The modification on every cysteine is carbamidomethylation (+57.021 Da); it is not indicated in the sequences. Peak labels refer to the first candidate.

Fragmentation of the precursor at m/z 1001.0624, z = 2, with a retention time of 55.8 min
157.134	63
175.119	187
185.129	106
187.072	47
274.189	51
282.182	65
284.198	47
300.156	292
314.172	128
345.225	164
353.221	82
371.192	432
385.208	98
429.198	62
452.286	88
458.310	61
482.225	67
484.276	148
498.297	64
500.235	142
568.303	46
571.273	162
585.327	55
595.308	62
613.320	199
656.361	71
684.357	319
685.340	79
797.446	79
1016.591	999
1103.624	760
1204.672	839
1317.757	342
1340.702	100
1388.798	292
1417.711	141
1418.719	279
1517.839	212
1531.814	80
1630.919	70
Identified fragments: y1 175.119 | y2 274.189 | y3 345.225 | y4 458.310 | y9 1016.591 | y10 1103.624 | y11 1204.672 | y12 1317.757 | y13 1388.798 | y14 1517.839 | y15 1630.919 | b2 187.072 | b3 300.156 | b4 371.192 | b5 484.276 | b6 613.320 | b7 684.357 | b8 797.446 | b6-H2O 595.308 | a6 585.327 | a7 656.361 | internal AI-CO 157.134 | internal AI 185.129 | internal IAV 284.198 | internal ALE 314.172 | internal ALEA 385.208
Suggested sequence: DAIALEALTSPYANLIAVR, 99%
Monoisotopic mass: 2000.0942 Da
Explained intensity: 81%
Backbone bonds with an ion: 13 of 18
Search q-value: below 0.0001
Observed mass: 2000.110 Da

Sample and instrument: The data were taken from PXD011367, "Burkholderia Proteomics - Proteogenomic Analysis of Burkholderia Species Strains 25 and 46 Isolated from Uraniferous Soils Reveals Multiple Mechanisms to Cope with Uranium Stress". Organism of origin: Burkholderia sp. H5.7(2011). Experimental condition: strain: SRS-46; genome: SAMN08567954; material: cells; treatment: untreated (no uranium); dose: 0 µM uranium; time: 1 day; medium: 4 M medium with 0.04% yeast extract. The enzyme used for digestion was trypsin. Spectrometer: Q Exactive.